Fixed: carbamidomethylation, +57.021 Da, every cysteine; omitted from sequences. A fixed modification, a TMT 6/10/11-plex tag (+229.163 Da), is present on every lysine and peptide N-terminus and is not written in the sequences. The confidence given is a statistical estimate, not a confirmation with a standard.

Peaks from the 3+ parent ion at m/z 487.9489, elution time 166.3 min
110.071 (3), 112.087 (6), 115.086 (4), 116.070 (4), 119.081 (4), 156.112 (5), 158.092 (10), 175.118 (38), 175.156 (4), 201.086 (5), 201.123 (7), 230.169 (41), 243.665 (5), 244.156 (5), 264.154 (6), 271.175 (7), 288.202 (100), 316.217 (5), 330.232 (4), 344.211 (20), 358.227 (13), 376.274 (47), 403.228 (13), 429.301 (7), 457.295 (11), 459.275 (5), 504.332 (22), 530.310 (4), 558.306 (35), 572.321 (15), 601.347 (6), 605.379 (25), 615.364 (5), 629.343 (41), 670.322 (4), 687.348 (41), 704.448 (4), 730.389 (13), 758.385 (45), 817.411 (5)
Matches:
#1 QEAAEVTQK (confidence 0.99)
Mods: only the fixed ones
Bonds covered: 7 of 8
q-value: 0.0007
Source protein: AAA+ ATPase domain-containing protein (CHLRE_02g107050v5, A0A2K3E2P7)
Residues: 3315-3323
Organism: Chlamydomonas reinhardtii
Measured neutral mass: 1460.825 Da
Fragment assignments:
110.071 3 ?
112.087 6 ?
115.086 4 ?
116.070 4 ?
119.081 4 ?
156.112 5 ?
158.092 10 ?
175.118 38 ?
175.156 4 ?
201.086 5 int. EA
201.123 7 int. VT
230.169 41 intact tag
243.665 5 ?
244.156 5 y2-NH3²⁺
264.154 6 ?
271.175 7 ?
288.202 100 ?
316.217 5 ?
330.232 4 a1
344.211 20 y4-NH3²⁺
358.227 13 b1
376.274 47 y1
403.228 13 ?
429.301 7 ?
457.295 11 ?
459.275 5 a2
504.332 22 y2
530.310 4 a3
558.306 35 b3
572.321 15 ?
601.347 6 a4
605.379 25 y3
615.364 5 ?
629.343 41 b4
670.322 4 ?
687.348 41 ?
704.448 4 y4
730.389 13 a5
758.385 45 b5
817.411 5 ?

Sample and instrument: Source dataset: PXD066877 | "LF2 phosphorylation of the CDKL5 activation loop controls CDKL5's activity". The sample was taken from Chlamydomonas reinhardtii. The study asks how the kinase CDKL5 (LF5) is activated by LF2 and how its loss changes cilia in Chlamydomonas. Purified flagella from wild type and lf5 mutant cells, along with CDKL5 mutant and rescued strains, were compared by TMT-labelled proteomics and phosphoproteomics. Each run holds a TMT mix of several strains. Sample conditions: method: TMT 6-plex, Q Exactive Plus. Protease used: trypsin. Fragmentation | HCD.